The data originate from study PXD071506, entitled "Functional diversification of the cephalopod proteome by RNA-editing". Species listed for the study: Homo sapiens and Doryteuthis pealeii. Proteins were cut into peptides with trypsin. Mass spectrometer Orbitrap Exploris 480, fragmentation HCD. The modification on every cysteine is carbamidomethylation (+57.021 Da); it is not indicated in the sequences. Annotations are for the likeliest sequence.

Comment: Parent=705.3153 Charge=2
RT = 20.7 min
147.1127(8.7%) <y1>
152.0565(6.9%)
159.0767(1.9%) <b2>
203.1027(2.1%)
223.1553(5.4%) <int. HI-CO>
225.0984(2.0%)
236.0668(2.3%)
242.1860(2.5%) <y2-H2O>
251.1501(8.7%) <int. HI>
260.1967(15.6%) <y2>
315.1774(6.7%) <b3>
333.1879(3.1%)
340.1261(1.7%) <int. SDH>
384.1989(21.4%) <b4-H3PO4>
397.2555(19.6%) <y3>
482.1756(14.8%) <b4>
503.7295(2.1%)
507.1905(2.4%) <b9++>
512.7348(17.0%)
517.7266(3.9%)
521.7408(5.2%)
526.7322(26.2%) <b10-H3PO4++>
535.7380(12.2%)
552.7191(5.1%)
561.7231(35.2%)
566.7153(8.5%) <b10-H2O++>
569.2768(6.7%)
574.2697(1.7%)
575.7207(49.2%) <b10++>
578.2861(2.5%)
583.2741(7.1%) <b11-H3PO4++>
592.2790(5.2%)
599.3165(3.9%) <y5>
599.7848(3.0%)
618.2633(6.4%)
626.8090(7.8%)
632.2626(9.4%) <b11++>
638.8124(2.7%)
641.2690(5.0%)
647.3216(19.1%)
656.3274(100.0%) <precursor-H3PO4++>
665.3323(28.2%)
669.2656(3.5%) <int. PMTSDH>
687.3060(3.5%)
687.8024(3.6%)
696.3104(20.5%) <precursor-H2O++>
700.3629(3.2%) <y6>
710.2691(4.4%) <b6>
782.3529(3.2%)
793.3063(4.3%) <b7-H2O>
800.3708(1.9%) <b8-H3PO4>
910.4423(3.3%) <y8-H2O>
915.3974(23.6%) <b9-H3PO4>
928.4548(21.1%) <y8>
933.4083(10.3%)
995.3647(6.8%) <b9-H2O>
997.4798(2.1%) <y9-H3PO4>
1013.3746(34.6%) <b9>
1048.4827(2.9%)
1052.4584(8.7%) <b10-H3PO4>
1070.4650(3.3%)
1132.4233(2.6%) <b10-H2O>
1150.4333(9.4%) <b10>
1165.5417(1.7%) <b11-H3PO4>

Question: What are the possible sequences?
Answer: SARS(ph)PMTSDHIK (99%)

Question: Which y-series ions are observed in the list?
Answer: y1, y2, y3, y5, y6 and y8.

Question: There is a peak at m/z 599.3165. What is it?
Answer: At m/z 599.3165 the ion is y5, which denotes the last 5 residues (SDHIK), charge 1+.

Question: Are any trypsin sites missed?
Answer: Yes, 1; the enzyme did not cut after R3.

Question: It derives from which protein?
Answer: Neurofilament protein (NF220, Q25388, Doryteuthis pealeii), residues 885 to 896.